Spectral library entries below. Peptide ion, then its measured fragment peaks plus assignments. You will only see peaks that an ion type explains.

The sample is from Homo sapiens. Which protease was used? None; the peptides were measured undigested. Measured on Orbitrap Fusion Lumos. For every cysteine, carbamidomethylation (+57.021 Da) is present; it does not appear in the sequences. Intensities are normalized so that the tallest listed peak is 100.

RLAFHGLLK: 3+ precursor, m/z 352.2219
110.071|35 [imm(H)]
120.081|12 [imm(F)]
129.102|17 [y(1)-H2O]
130.086|15 [y(1)-NH3]
143.118|3 [internal GL-CO]
147.112|11 [y(1)]
171.112|3 [internal GL]
195.087|3 [internal HG]
260.195|4 [y(2)]
270.192|3 [b(2)]
284.183|4 [y(5)++]
304.666|2 [b(5)-NH3++]
308.170|4 [internal HGL]
313.233|4 [a(3)]
333.179|3 [b(6)-NH3++]
341.228|11 [b(3)]
398.234|6 [b(7)++]
430.302|8 [y(4)]
460.302|33 [a(4)]
488.297|48 [b(4)]
567.360|3 [y(5)]
597.362|18 [a(5)]
625.354|61 [b(5)]
682.376|100 [b(6)]
Match confidence: 99%

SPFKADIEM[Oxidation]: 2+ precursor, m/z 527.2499
102.055|6 [imm(E)]
120.080|11 [imm(F)]
157.097|30 [a(2)]
166.053|100 [y(1)]
185.092|18 [b(2)]
277.085|45 [y(2)-H2O]
295.095|14 [y(2)]
332.160|6 [b(3)]
373.224|9 [internal PFK]
428.250|4 [internal KADI]
429.198|5 [internal ADIE]
444.729|5 [b(8)++]
460.256|7 [b(4)]
513.283|6 [b(5)-H2O]
518.243|8 [p-H2O++]
531.293|7 [b(5)]
594.240|4 [y(5)]
646.319|37 [b(6)]
658.339|8 [y(6)-CH4SO]
722.335|23 [y(6)]
731.410|19 [a(7)]
759.400|59 [b(7)]
805.409|8 [y(7)-CH4SO]
851.399|9 [y(7)-H2O]
869.404|67 [y(7)]
888.445|85 [b(8)]
902.462|19 [y(8)-CH4SO]
948.452|22 [y(8)-H2O]
966.457|81 [y(8)]
1053.496|33 [p]
Match confidence: 99%

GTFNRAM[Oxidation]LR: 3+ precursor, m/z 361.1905
112.086|1 [imm(R-NH3)]
120.081|17 [imm(F)]
141.065|2 [b(2)-H2O]
158.092|2 [y(1)-NH3]
159.076|5 [b(2)]
175.119|5 [y(1)]
288.202|2 [y(2)]
331.690|2 [y(5)++]
371.238|2 [y(3)-CH4SO]
380.199|3 [y(6)-NH3++]
418.217|1 [internal FNR]
435.236|1 [y(3)]
442.277|5 [y(4)-CH4SO]
453.736|1 [y(7)-NH3++]
506.276|2 [y(4)]
645.351|1 [y(5)-NH3]
712.418|36 [y(6)-CH4SO]
776.417|22 [y(6)]
859.487|100 [y(7)-CH4SO]
923.485|39 [y(7)]
Match confidence: 99%

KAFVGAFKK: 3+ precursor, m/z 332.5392
101.107|3 [a(1)]
120.081|65 [imm(F)]
129.102|100 [y(1)-H2O]
130.086|7 [y(1)-NH3]
147.113|10 [y(1)]
182.128|4 [b(2)-H2O]
183.112|16 [b(2)-NH3]
200.139|5 [b(2)]
211.641|3 [y(3)++]
228.133|4 [internal VGA]
247.159|6 [y(4)++]
257.196|5 [y(2)-H2O]
258.180|5 [y(2)-NH3]
275.207|26 [y(2)]
275.670|6 [y(5)++]
304.164|3 [internal FVG]
319.212|4 [a(3)]
326.862|2 [p-NH3+++]
329.196|16 [b(3)-H2O]
330.180|17 [b(3)-NH3]
347.207|31 [b(3)]
375.202|3 [internal AFVG]
398.741|1 [y(7)++]
404.227|5 [internal GAFK]
418.280|19 [a(4)]
422.274|18 [y(3)]
429.251|2 [b(4)-NH3]
446.275|2 [b(4)]
475.302|3 [y(4)-H2O]
485.284|2 [b(5)-H2O]
486.269|4 [b(5)-NH3]
493.313|9 [y(4)]
503.297|7 [b(5)]
550.333|46 [y(5)]
649.402|24 [y(6)]
Match confidence: 99%

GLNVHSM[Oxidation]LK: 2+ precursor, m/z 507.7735
110.071|3 [imm(H)]
129.102|33 [y(1)-H2O]
130.086|4 [y(1)-NH3]
143.118|18 [a(2)]
147.113|7 [y(1)]
171.113|8 [b(2)]
260.195|2 [y(2)]
285.155|17 [b(3)]
316.164|3 [y(5)++]
356.229|4 [a(4)]
372.133|1 [internal HSM[Oxidation]]
384.223|2 [b(4)]
407.231|2 [y(3)]
413.715|1 [y(7)-H2O++]
414.207|2 [y(7)-NH3++]
430.266|4 [y(4)-CH4SO]
493.289|3 [a(5)]
494.263|13 [y(4)]
498.763|4 [p-H2O++]
521.282|3 [b(5)]
567.324|10 [y(5)-CH4SO]
608.308|1 [b(6)]
613.310|3 [y(5)-H2O]
631.322|35 [y(5)]
666.394|4 [y(6)-CH4SO]
730.389|13 [y(6)]
755.348|3 [b(7)]
780.434|17 [y(7)-CH4SO]
804.439|1 [b(8)-CH4SO]
826.429|2 [y(7)-H2O]
844.434|42 [y(7)]
868.434|2 [b(8)]
957.515|5 [y(8)]
1014.532|100 [p]
Match confidence: 99%

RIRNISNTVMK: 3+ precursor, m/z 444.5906
104.053|4 [imm(M)]
129.102|14 [y(1)-H2O]
130.086|8 [y(1)-NH3]
147.113|9 [y(1)]
270.672|1 [b(4)++]
278.153|7 [y(2)]
370.729|1 [b(6)++]
519.301|1 [b(9)-NH3++]
792.421|3 [y(7)]
854.494|9 [b(7)]
927.547|27 [a(8)]
937.530|12 [b(8)-H2O]
938.522|1 [b(8)-NH3]
955.541|56 [b(8)]
1026.614|43 [a(9)]
1036.590|3 [b(9)-H2O]
1054.609|48 [b(9)]
1157.657|15 [a(10)]
1185.651|29 [b(10)]
1331.754|100 [p]
Match confidence: 99%